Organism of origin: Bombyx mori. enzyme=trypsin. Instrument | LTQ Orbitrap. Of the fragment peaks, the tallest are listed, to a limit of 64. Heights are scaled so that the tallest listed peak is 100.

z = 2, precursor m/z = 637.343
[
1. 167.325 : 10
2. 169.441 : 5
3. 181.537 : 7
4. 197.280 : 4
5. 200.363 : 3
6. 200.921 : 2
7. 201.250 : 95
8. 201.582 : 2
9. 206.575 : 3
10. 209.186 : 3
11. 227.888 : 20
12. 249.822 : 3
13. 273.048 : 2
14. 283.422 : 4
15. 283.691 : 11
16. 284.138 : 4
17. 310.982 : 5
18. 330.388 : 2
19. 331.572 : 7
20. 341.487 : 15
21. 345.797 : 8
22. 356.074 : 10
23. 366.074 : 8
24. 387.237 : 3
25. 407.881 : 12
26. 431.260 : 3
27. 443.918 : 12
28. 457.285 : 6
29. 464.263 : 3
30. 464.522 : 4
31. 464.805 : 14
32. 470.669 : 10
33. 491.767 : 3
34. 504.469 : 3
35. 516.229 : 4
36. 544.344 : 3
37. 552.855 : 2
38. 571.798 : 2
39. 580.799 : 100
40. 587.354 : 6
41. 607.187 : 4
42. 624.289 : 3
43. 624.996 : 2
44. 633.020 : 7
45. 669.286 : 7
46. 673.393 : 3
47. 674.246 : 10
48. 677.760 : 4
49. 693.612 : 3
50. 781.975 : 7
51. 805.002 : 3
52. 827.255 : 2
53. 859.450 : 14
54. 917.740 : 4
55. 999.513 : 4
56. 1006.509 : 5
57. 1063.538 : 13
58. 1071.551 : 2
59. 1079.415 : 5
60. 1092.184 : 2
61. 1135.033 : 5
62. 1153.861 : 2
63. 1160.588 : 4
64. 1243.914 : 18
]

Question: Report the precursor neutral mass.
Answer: 1272.671 Da, calculated as (m/z − 1.00728) × 2.

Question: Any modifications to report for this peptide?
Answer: Yes, the peptide carries deamidation on Q7.

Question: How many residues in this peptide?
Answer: 13 amino acid residues.

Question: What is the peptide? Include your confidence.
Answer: IPGFGEQ[Deamidated]LGVAGK
Certainty: very high, 98%

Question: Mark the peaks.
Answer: y5 (431.26) | y6 (544.34) | y12-H2O^2 (571.80) | y12^2 (580.80) | y7 (673.39) | y9 (859.45) | b10 (999.51) | y10 (1006.51) | y11 (1063.54) | y12 (1160.59)

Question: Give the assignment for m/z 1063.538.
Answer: Assignment for m/z 1063.538: y11, i.e. the last 11 residues (GFGEQLGVAGK), charge 1+.

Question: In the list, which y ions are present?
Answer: y5, y6, y7, y9, y10, y11 and y12.

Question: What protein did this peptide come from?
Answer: Attacin (Q26431), residues 93 to 105 (shared; other genes: 2).